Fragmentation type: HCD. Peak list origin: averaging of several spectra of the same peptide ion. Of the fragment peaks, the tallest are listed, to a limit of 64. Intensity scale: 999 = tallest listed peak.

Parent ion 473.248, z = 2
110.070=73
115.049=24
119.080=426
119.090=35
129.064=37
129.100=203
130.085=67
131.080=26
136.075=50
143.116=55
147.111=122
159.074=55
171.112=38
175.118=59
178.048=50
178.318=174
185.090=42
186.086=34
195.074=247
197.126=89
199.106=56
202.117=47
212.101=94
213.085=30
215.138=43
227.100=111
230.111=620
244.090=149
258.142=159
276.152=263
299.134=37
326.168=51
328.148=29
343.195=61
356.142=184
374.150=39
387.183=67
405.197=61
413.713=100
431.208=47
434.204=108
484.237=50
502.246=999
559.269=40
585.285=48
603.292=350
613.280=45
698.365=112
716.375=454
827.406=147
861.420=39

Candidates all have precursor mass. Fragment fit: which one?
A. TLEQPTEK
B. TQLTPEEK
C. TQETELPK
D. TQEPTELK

B, TQLTPEEK.

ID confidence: 0.99
Annotation: 502.246 y(4), 230.111 b(2), 716.375 y(6), 603.292 y(5), 276.152 y(2), 129.100 y(1)-H2O, 356.142 int PEE, 258.142 y(2)-H2O, 827.406 y(7)-NH3, 147.111 y(1), 698.365 y(6)-H2O, 227.100 int PE, 413.713 y(7)-H2O^2+, 212.101 b(2)-H2O, 197.126 int LT-H2O, 387.183 y(3)-H2O, 130.085 y(1)-NH3, 343.195 b(3), 405.197 y(3), 199.106 int TP, 326.168 b(3)-NH3, 484.237 y(4)-H2O, 585.285 y(5)-H2O, 202.117 a(2), 215.138 int LT, 171.112 int TP-CO, 213.085 b(2)-NH3, 328.148 int TPE